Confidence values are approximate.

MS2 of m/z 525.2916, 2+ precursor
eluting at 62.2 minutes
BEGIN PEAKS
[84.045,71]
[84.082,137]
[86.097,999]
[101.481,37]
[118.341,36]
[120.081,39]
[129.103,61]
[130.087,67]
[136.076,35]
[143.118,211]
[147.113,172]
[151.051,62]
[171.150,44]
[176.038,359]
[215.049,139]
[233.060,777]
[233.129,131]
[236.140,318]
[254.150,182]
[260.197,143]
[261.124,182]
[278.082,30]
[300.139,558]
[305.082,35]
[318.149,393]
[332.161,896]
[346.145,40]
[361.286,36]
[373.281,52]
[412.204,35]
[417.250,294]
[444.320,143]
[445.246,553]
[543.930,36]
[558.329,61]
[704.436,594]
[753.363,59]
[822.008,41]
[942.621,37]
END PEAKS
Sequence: [+27.9949]-M[+15.9949]GIPYAIIK
ID confidence: highly likely, 90%
Elemental formula: C49H80N10O13S | Calculated mass: 1048.5627 Da | Precursor error: +5.7 ppm | Intensity explained: 73% | From protein: 60S ribosomal protein L8 (SMACR_03419, A0A8S8ZCL8) | Organism: Sordaria macrospora | Order not fixed by the main ion series: P4-Y5
Labelled peaks:
immonium K-NH3: 84.082
immonium L/I: 86.097
y_1-H2O: 129.103
y_1-NH3: 130.087
immonium Y: 136.076
y_1: 147.113
b_1: 176.038
b_2-H2O: 215.049
b_2: 233.060
PY-CO internal: 233.129
y_2: 260.197
PY internal: 261.124
a_3: 318.149
PYA internal: 332.161
b_3: 346.145
y_3: 373.281
y_4: 444.320
IPYA internal: 445.246
PYAII internal: 558.329
y_6: 704.436

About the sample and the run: This sample is of Sordaria macrospora origin. Experimental condition: genotype: wild type; medium: SWG medium. enzyme=trypsin. Acquisition details: instrument Q Exactive HF, fragmentation HCD.